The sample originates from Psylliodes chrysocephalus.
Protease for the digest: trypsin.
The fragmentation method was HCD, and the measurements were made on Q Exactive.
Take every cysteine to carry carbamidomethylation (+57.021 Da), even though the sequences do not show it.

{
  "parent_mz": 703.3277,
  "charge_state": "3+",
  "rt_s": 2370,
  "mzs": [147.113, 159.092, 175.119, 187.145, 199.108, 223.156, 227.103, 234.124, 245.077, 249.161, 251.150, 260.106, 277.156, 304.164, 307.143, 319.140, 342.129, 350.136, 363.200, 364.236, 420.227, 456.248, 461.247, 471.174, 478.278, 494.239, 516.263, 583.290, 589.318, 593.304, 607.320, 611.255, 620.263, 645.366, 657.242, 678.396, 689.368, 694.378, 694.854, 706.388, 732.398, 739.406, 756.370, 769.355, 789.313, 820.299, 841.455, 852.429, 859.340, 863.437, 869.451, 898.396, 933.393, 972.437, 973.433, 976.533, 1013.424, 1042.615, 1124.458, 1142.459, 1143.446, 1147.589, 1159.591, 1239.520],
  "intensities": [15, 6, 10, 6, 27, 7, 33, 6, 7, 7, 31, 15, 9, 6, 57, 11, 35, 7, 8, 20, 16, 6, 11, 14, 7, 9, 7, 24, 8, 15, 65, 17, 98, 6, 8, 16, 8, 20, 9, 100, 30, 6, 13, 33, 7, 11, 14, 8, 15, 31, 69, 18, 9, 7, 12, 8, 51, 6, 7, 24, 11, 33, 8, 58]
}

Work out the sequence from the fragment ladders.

The precursor sits at m/z 703.3277 with charge 3+, so the neutral mass is 2106.961 Da.

The y-ion series, read from the C-terminus, with a start of 19.018 (water plus a proton):
y1 147.113: +128.095 = K
y2 307.143: +160.030 = C(+57.02)
y3 420.227: +113.084 = L/I
y4 583.290: +163.063 = Y
y? 769.355: +186.065 = a gap that fits W, or A + D, or E + G (order open)
y? 898.396: +129.041 = E
y? 1013.424: +115.028 = D
y? 1142.459: +129.035 = E
y? 1239.520: +97.061 = P
Beyond the last y ion, up to the whole peptide (MH+): 868.45 = an unread stretch

b ions in order from the N-terminus, measured from a proton (1.007):
b2 251.150: +250.143 = a gap that fits H + L/I (order open)
b3 364.236: +113.086 = L/I
b4 478.278: +114.042 = N
b5 607.320: +129.042 = E
b6 706.388: +99.068 = V
b7 869.451: +163.063 = Y

Combined: <250.143>LNEVYPEDE<186.065>YLCK. These steps give only the mass of each gap. Read L as L or I.

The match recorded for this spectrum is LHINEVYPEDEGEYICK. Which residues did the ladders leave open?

LH accounts for the 250.143 gap (calc. 250.143).
GE accounts for the 186.065 gap (calc. 186.064).
The whole peptide comes to 2106.957 Da, against 2106.961 measured.

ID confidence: 99%
Fragment assignments:
147.113: y1+
199.108: internal PE-CO
223.156: a2+
227.103: internal PE
245.077: internal ED
249.161: internal YI-CO
251.150: b2+
277.156: internal YI
304.164: b5++
307.143: y2+
342.129: internal PED
350.136: internal GEY
364.236: b3+
420.227: y3+
456.248: internal INEV
461.247: b4-NH3+
471.174: internal PEDE
478.278: b4+
494.239: internal HINE
583.290: y4+
607.320: b5+
611.255: y10-H2O++
620.263: y10++
678.396: a6+
689.368: b6-NH3+
706.388: b6+
769.355: y6+
841.455: a7+
852.429: b7-NH3+
869.451: b7+
898.396: y7+
1013.424: y8+
1124.458: y9-H2O+
1142.459: y9+
1239.520: y10+